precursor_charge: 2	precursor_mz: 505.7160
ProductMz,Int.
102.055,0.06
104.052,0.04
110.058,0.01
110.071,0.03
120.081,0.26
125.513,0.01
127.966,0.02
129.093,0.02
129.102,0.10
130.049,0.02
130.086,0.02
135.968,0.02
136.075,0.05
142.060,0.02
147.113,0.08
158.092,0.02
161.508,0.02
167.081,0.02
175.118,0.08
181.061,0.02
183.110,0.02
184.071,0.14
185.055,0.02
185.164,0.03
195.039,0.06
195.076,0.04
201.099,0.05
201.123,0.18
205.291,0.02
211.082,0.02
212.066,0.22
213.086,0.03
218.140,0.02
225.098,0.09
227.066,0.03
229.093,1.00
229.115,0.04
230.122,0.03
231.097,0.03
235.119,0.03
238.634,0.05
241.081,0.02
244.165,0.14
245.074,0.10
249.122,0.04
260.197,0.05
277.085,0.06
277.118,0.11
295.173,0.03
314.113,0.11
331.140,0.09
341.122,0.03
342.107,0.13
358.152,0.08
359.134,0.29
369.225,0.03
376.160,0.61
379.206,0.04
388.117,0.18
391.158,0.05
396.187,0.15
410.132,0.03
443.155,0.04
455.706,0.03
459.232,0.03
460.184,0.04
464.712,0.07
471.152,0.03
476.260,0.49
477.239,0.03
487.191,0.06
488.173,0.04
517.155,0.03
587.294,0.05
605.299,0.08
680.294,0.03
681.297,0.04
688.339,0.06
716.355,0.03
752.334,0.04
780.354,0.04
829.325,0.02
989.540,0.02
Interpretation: EEM[Oxidation]EPGFR - 0.99
Molecular formula: C42H63N11O16S | Calculated mass: 1009.4175 Da | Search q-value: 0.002 | Measured neutral mass: 1009.417 Da
Peak labels: 175.118 = y1+, 379.206 = y3+, 476.260 = y4+, 238.634 = y4++, 605.299 = y5+, 752.334 = y6+, 158.092 = y1-NH3+, 459.232 = y4-NH3+, 230.122 = y4-NH3++, 587.294 = y5-H2O+, 688.339 = y6-CH4SO+, 241.081 = b2-H2O+, 388.117 = b3-H2O+, 517.155 = b4-H2O+, 102.055 = a1+, 231.097 = a2+, 104.052 = immonium M, 120.081 = immonium F

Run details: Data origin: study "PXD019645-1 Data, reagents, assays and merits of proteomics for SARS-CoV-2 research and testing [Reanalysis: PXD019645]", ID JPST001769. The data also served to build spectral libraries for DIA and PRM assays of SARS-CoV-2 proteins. Proteins were digested with trypsin. Recorded on Orbitrap Fusion Lumos.